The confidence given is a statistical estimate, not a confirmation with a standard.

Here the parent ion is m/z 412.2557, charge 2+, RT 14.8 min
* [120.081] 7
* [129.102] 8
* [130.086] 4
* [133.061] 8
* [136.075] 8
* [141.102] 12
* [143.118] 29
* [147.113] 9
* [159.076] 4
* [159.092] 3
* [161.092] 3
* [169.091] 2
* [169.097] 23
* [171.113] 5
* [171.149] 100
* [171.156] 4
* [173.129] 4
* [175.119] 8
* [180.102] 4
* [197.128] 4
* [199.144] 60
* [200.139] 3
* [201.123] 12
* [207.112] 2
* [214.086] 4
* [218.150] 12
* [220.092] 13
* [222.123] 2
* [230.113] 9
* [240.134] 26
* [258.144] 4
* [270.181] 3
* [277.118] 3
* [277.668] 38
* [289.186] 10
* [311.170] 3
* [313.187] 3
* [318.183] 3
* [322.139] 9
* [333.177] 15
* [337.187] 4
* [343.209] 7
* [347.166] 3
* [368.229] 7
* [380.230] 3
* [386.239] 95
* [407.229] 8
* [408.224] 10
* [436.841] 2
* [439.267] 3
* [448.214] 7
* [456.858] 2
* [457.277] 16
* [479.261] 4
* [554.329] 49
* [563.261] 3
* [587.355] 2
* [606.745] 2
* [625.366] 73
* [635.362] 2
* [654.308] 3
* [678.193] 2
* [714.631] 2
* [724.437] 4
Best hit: VVAPAPAAK
Confidence: high, 99%
Alternatives: n/a
Elemental formula: C38H66N10O10
Precursor error: +0.6 ppm
Matched intensity: 78%
Cleavages seen: 8 of 8
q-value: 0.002
Protein: Light-harvesting protein (THSYN_30995, A0A2K8UII6)
Observed mass: 822.497 Da
Peptide ends: one end was not made by the enzyme
Assignments: y1-H2O 129.10, y1-NH3 130.09, AP-CO internal 141.10, VA-CO internal 143.12, y1 147.11, AP internal 169.10, VA internal 171.11, a2 171.15, b2 199.14, y2-H2O 200.14, y2-NH3 201.12, y2 218.15, APA internal 240.13, b3 270.18, y6^2 277.67, y3 289.19, APAA internal 311.17, y7^2 313.19, APAP internal 337.19, y4-H2O 368.23, y4 386.24, PAPAA internal 408.22, y5 457.28, y6 554.33, y7 625.37, y8 724.44

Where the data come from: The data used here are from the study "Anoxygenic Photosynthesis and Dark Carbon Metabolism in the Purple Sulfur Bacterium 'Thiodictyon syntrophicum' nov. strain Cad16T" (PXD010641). Organism of origin: Candidatus Thiodictyon syntrophicum str. Cad16. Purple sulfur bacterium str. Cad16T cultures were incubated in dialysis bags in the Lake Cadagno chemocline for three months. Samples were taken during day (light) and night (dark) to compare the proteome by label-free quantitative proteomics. Sample details: strain: Cad16T; genome: GCA_002813775.1; material: cells from in situ dialysis bag culture; medium: autotrophic Pfennig's medium II; setting: Lake Cadagno chemocline, in situ. Proteins were digested with trypsin. MS instrument: Q Exactive | fragmentation: HCD.